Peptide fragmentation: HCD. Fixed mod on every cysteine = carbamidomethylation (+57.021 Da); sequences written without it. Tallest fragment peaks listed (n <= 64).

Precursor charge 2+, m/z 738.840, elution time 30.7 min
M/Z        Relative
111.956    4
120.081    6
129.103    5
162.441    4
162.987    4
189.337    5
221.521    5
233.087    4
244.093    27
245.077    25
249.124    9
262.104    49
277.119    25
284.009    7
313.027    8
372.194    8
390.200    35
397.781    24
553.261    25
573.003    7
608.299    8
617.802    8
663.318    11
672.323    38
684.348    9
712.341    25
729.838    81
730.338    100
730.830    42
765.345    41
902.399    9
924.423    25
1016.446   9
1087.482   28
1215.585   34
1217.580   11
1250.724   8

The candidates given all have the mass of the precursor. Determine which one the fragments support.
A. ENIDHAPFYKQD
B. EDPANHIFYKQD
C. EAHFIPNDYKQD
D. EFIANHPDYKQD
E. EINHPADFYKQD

Final answer: D, EFIANHPDYKQD. Matched b and y ions per candidate: 9 for A, 9 for B, 8 for C, 13 for D and 8 for E.

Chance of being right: 0.90
Labelled peaks: 120.081 is imm(F); 244.093 is y2-H2O; 245.077 is y2-NH3; 249.124 is a2; 262.104 is y2; 277.119 is b2; 372.194 is b3-H2O; 390.200 is b3; 553.261 is y4; 608.299 is b10(2+); 663.318 is b11-H2O(2+); 672.323 is b11(2+); 684.348 is a6; 712.341 is b6; 729.838 is precursor-H2O(2+); 730.338 is precursor-NH3(2+); 765.345 is y6; 902.399 is y7; 924.423 is b8; 1016.446 is y8; 1087.482 is b9; 1215.585 is b10